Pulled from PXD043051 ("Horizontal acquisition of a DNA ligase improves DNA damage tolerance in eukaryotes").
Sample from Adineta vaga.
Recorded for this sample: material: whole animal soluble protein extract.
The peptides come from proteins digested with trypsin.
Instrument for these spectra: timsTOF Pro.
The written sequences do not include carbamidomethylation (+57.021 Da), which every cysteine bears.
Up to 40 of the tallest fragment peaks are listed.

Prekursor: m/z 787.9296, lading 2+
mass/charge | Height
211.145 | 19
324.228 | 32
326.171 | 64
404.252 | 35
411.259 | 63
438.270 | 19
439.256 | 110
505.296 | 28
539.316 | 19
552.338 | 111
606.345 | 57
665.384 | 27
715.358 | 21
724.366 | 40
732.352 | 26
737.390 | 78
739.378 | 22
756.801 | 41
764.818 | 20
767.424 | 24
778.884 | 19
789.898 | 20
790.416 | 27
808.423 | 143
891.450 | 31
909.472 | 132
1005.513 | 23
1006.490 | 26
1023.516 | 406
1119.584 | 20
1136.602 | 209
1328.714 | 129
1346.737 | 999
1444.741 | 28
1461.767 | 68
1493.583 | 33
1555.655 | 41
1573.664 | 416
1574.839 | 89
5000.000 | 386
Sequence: LDPLINTAMTTLGSK (99%)
Formula: C68H119N17O23S; Calculated monoisotopic mass: 1573.8385 Da; Precursor error: +3.9 ppm; Bond coverage: 11 of 14; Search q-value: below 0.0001
Interpreted peaks: internal-PL at 211.145, internal-PLI at 324.228, b3 at 326.171, y4 at 404.252, a4 at 411.259, internal-PLIN at 438.270, b4 at 439.256, y5 at 505.296, internal-PLINT at 539.316, b5 at 552.338, y6 at 606.345, y7 at 737.390, b7 at 767.424, y8-H2O at 790.416, y8 at 808.423, y9-H2O at 891.450, y9 at 909.472, y10-H2O at 1005.513, y10-NH3 at 1006.490, y10 at 1023.516, y11-NH3 at 1119.584, y11 at 1136.602, y13-H2O at 1328.714, y13 at 1346.737, y14-NH3 at 1444.741, y14 at 1461.767, parent at 1574.839